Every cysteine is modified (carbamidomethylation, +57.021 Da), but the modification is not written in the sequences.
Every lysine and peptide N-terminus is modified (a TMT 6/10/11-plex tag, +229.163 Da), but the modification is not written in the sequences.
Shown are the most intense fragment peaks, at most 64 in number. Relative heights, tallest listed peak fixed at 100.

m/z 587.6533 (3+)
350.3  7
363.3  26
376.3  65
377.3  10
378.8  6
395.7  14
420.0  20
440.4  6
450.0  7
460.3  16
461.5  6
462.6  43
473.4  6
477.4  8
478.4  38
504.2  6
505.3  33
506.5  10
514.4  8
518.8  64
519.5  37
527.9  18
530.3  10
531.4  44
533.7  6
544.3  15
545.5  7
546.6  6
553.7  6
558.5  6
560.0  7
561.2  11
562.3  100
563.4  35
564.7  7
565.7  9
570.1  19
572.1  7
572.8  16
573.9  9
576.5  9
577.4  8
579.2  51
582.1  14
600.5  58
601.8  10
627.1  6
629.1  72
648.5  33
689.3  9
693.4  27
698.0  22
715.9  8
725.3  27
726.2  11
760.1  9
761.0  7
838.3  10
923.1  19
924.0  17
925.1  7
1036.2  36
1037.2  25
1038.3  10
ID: LCAWYLYGEK
Assignment confidence: 99%
Other contenders: none close
Mods: only the fixed ones | Calculated mass: 1759.9373 Da | Precursor error: +0.4 ppm | Share of listed intensity explained: 50% | Backbone bonds with an ion: 5 of 9 | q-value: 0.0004 | Protein: Malonyl-CoA decarboxylase, mitochondrial (MLYCD, O95822) | Residues: 401-410 | Organism: Homo sapiens | Neutral mass: 1759.938 Da | Order taken from the database: L1-Y5
What each peak is: 562.3 = y3+ | 629.1 = b8++ | 376.3 = y1+ | 518.8 = b6++ | 600.5 = b7++ | 462.6 = b5++ | 563.4 = y3+ isotope | 505.3 = y2+ | 725.3 = y4+ | 693.4 = b9++ | 363.3 = y4++ | 420.0 = y5++ | 544.3 = y3-H2O+ | 726.2 = y4+ isotope | 377.3 = y1+ isotope | 506.5 = y2+ isotope | 838.3 = y5+ | 545.5 = y3-H2O+ isotope

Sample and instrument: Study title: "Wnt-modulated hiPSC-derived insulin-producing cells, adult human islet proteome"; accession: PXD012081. The sample was prepared from Homo sapiens. Sample conditions: run type: fraction series; material: hiPSC-derived pancreatic endocrine cells and adult pancreatic islets (mixed in TMT pool); extract: basic pH reversed-phase peptide fraction. The digesting enzyme was trypsin. Instrument and fragmentation method: Orbitrap Fusion, CID. Fragments were measured at unit resolution, so match them within 0.5 m/z.